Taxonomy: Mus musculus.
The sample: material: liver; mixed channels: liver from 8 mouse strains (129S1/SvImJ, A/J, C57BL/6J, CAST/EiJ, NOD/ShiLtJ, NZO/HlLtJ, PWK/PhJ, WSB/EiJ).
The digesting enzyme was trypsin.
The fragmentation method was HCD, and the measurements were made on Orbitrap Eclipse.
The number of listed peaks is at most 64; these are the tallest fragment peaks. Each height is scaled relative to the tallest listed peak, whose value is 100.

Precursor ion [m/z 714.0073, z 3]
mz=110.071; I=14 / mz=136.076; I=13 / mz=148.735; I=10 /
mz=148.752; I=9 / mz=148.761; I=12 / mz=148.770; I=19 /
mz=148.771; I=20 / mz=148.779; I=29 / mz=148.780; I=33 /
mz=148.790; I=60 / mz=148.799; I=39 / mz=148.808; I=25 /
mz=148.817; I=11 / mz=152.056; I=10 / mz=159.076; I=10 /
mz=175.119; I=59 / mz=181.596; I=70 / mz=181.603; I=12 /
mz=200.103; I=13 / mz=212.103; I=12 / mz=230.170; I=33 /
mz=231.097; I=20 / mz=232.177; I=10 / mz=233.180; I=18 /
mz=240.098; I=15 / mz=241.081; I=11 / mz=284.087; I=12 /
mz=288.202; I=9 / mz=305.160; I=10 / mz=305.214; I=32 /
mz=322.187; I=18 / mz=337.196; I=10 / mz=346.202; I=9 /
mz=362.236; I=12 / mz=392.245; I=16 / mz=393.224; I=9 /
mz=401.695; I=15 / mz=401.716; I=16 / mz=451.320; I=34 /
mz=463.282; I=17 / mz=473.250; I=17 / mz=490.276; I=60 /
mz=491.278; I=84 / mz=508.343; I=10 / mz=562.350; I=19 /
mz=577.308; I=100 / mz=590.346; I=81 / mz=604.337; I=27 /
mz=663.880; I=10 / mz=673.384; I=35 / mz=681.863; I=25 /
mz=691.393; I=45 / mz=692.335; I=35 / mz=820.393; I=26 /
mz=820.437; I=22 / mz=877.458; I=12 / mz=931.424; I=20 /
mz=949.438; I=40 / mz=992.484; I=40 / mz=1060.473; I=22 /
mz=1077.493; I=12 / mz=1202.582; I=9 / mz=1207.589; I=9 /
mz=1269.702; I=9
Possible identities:
- (tmtpro)-GEVTEGDAQEQDSPAFR: very high
Monoisotopic mass: 2139.0041 Da
Mass error: -1.9 ppm
Bond coverage: 16 of 16
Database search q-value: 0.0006
Protein match: Translation initiation factor eIF2 assembly protein (Cdc123, Q8CII2)
Organism: Mus musculus
Stretches of unproven order: none
Explained peaks: 175.119 = y1+, 322.187 = y2+, 393.224 = y3+, 490.276 = y4+, 577.308 = y5+, 692.335 = y6+, 820.393 = y7+, 949.438 = y8+, 1077.493 = y9+, 362.236 = b1+, 491.278 = b2+, 590.346 = b3+, 691.393 = b4+, 820.437 = b5+, 877.458 = b6+, 992.484 = b7+, 305.160 = y2-NH3+, 473.250 = y4-NH3+, 401.695 = y7-H2O++, 931.424 = y8-H2O+, 1060.473 = y9-NH3+, 673.384 = b4-H2O+, 463.282 = a2+, 562.350 = a3+, 200.103 = int. AQ, 231.097 = int. TE, 305.214 = whole tag